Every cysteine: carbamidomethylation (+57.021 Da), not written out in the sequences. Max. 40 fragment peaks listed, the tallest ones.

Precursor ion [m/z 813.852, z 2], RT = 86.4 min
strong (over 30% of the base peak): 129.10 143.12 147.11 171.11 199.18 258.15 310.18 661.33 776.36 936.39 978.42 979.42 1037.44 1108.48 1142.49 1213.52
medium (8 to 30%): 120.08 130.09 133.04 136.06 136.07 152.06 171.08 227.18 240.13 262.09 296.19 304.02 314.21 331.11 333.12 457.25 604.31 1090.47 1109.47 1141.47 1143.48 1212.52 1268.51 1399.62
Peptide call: GISTCATCDGFFYK [99%]
Mods: only the fixed ones; Explained intensity: 60%; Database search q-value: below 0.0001; Residues the ladder does not order: G1-I2
Interpreted peaks: 147.11 = y1; 310.18 = y2; 457.25 = y3; 604.31 = y4; 661.33 = y5; 776.36 = y6; 936.39 = y7; 1037.44 = y8; 1108.48 = y9; 1268.51 = y10; 171.11 = b2; 258.15 = b3; 129.10 = y1-H2O; 130.09 = y1-NH3; 1090.47 = y9-H2O; 240.13 = b3-H2O; 143.12 = a2; 262.09 = int TC; 333.12 = int TCA; 120.08 = imm. F; 133.04 = imm. C(cam); 136.07 = imm. Y

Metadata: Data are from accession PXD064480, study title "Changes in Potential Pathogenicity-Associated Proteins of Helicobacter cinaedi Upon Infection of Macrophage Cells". Source organism: Helicobacter cinaedi CCUG 18818 = ATCC BAA-847. Recorded for this sample: strain: ATCC BAA-847. Enzyme used for proteolysis: trypsin. The experiment used Q Exactive HF as its mass spectrometer.